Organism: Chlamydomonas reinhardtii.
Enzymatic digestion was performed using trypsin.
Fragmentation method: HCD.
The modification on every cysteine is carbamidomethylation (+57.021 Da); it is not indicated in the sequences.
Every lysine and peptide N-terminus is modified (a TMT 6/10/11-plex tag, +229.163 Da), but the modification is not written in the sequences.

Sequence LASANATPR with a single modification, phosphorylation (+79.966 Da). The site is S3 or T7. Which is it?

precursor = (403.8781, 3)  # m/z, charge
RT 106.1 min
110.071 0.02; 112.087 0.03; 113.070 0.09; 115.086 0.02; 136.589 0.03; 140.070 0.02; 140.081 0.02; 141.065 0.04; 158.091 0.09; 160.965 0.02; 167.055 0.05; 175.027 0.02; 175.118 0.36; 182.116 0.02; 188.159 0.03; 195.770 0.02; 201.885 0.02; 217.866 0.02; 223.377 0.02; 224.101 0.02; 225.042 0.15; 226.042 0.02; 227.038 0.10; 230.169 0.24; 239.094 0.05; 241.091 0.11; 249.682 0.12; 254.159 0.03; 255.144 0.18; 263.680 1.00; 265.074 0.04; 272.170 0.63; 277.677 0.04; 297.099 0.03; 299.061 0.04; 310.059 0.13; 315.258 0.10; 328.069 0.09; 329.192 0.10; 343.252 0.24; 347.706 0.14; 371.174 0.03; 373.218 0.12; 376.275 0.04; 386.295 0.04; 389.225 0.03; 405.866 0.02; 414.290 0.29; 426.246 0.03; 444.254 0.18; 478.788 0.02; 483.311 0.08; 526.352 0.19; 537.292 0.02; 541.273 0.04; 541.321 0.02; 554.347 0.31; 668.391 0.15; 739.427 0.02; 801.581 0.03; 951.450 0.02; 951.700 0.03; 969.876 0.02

Compatible with y3+ at 373.218 and y4+ at 444.254: S3. Not compatible: T7. S3 carries the modification: LAS[+79.9663]ANATPR.

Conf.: 99%
Ions assigned: 175.118 [y1+], 272.170 [y2+], 136.589 [y2++], 373.218 [y3+], 444.254 [y4+], 343.252 [b1+], 414.290 [b2+], 158.091 [y1-NH3+], 254.159 [y2-H2O+], 255.144 [y2-NH3+], 426.246 [y4-H2O+], 541.273 [y5-NH3+], 483.311 [b3-H3PO4+], 554.347 [b4-H3PO4+], 668.391 [b5-H3PO4+], 739.427 [b6-H3PO4+], 315.258 [a1+], 386.295 [a2+], 112.087 [R-NH3 immonium], 230.169 [whole tag]